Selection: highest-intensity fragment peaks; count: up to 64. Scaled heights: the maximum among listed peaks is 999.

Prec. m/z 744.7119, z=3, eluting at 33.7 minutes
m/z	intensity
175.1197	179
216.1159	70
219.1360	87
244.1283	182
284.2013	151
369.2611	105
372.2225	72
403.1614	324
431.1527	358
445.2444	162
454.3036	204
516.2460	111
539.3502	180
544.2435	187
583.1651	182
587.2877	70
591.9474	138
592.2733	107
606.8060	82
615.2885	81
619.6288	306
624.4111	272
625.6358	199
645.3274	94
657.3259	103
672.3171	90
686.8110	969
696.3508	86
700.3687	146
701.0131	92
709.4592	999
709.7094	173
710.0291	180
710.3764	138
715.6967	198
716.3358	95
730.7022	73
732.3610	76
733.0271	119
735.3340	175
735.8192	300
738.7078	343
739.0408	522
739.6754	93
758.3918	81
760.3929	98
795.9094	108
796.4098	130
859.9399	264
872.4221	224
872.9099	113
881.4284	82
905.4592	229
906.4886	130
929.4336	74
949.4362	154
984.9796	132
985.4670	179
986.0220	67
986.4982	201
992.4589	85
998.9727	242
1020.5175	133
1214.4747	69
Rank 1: GWNRQAGAAGSRMNFRPGVLS (confidence 90%)
Chemical formula: C95H150N34O27S
Monoisotopic mass: 2231.1130 Da
Bonds covered: 7 of 20
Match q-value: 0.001
From protein: Inter-alpha-trypsin inhibitor heavy chain H4 (ITIH4, Q14624)
Location: 646-666
Organism: Homo sapiens
Measured neutral mass: 2231.114 Da
Order not fixed by the main ion series: G1-R4, G7-A8, A9-R12, N14-V19, L20-S21
Fragment assignments:
| m/z | ion |
|---|---|
| 216.1159 | a2 |
| 219.1360 | y2 |
| 445.2444 | y8++ |
| 606.8060 | b12++ |
| 672.3171 | b13++ |
| 696.3508 | y13++ |
| 738.7078 | prec-H2O+++ |
| 739.0408 | prec-NH3+++ |
| 760.3929 | y15++ |
| 795.9094 | y16++ |
| 796.4098 | y16++ iso1 |
| 859.9399 | y17++ |
| 872.4221 | b16-NH3++ |
| 949.4362 | b18-NH3++ |
| 986.0220 | y19-H2O++ |
| 986.4982 | y19-NH3++ |
| 998.9727 | b19-NH3++ |
| 1020.5175 | y9 |

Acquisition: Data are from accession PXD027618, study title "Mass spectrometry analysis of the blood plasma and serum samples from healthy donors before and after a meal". The sample was prepared from Homo sapiens. Sample conditions: material: blood serum; clinical group: healthy; extract: endogenous peptides (below 10 kDa ultrafiltrate, C18 desalted). No protease digestion was performed before the peptides were measured. The measurements were made on Q Exactive HF.